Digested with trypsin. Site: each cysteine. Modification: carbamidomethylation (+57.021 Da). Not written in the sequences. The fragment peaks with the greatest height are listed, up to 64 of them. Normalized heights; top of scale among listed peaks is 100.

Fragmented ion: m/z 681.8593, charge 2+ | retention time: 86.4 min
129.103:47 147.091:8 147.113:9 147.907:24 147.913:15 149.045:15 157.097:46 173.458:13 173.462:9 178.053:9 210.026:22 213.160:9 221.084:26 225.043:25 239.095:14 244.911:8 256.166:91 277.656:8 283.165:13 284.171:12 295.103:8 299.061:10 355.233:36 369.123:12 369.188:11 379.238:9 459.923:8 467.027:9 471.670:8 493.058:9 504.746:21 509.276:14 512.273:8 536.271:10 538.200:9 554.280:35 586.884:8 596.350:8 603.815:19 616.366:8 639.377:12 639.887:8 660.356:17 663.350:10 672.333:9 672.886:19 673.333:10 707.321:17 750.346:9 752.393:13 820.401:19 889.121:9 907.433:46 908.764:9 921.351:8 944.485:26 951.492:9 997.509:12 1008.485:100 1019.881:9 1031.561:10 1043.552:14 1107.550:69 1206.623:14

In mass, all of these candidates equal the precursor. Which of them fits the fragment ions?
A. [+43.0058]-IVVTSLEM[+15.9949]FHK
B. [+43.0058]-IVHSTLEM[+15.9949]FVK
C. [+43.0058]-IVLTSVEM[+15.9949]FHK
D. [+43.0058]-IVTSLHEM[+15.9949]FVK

Selected: A, [+43.0058]-IVVTSLEM[+15.9949]FHK.

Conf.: 0.90
Identified fragments:
129.103 → a1
147.113 → y1
157.097 → b1
256.166 → b2
284.171 → y2
355.233 → b3
504.746 → y8++
554.280 → y9++
603.815 → y10++
707.321 → y5
820.401 → y6
907.433 → y7
944.485 → y8-CH4SO
1008.485 → y8
1043.552 → y9-CH4SO
1107.550 → y9
1206.623 → y10